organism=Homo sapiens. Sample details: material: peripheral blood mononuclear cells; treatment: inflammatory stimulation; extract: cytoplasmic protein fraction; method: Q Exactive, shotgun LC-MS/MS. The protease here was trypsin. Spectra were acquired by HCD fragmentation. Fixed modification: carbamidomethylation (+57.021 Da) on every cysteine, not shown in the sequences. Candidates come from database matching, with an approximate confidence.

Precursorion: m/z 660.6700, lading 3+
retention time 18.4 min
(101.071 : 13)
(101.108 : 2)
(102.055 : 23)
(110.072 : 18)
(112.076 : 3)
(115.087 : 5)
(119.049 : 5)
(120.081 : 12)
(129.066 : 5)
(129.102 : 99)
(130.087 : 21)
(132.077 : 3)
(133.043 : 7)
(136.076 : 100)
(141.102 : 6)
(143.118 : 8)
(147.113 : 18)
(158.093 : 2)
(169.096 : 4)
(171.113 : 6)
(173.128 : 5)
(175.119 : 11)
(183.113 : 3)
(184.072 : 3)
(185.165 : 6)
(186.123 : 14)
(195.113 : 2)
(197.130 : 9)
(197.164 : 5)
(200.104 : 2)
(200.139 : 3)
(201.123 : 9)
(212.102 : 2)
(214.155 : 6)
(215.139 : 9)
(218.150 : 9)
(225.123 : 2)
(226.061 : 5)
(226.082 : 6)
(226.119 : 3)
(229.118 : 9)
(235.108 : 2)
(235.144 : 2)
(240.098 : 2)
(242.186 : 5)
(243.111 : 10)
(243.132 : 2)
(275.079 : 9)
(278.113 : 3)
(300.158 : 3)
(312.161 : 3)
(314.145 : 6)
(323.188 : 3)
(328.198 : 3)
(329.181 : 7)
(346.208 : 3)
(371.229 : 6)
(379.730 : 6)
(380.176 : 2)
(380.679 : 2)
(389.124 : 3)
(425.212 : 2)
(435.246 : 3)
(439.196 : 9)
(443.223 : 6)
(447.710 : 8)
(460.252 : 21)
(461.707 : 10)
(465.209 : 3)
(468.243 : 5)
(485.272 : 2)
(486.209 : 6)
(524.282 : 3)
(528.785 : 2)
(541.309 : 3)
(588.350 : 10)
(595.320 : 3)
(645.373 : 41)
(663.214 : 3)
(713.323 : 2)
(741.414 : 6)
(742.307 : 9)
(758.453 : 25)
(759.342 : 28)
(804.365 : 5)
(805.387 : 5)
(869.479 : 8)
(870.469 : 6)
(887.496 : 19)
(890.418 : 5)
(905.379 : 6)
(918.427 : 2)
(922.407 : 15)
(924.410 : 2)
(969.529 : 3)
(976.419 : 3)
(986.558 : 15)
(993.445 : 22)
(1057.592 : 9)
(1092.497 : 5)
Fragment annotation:
- y1 +K, 147.113
- y2 +A, 218.150
- y3 +Q, 346.208
- y4 +N, 460.252
- y5 +K, 588.350
- y6 +G, 645.373
- y6++, 323.188
- y7 +L, 758.453
- y7++, 379.730
- y8 +E, 887.496
- y9 +V, 986.558
- y10 +A, 1057.592
- b2 +KL, 242.186
- b3 +E, 371.229
- b4 +N, 485.272
- b6 +CN, 759.342
- b6++, 380.176
- b7 +Y, 922.407
- b7++, 461.707
- b8 +A, 993.445
- y1-H2O, 129.102
- y1-NH3, 130.087
- y2-H2O, 200.139
- y2-NH3, 201.123
- y3-H2O, 328.198
- y3-NH3, 329.181
- y4-NH3, 443.223
- y8-H2O, 869.479
- y8-NH3, 870.469
- y8-H2O++, 435.246
- y9-NH3, 969.529
- b4-NH3, 468.243
- b5-H2O++, 314.145
- b7-NH3, 905.379
- b8-NH3, 976.419
- a1, 101.108
- int. AV-CO, 143.118
- int. AV, 171.113
- int. GK, 186.123
- int. QA, 200.104
- int. LE-CO, 215.139
- int. LE-H2O, 225.123
- int. VE, 229.118
- int. YA, 235.108
- int. NQ, 243.111
- int. LE, 243.132
- int. NC, 275.079
- int. NY, 278.113
- int. AVE, 300.158
- int. NCN, 389.124
- imm. Q, 101.071
- imm. E, 102.055
- imm. C(cam), 133.043
- imm. Y, 136.076
- b6++ isotope, 380.679
Proposed sequence: KLENCNYAVELGKNQAK via the M+1 peak, probability 90%
Calculated mass: 1977.9942 Da; Cleavages seen: 14 of 16; Measured neutral mass: 1978.988 Da (M+1 peak)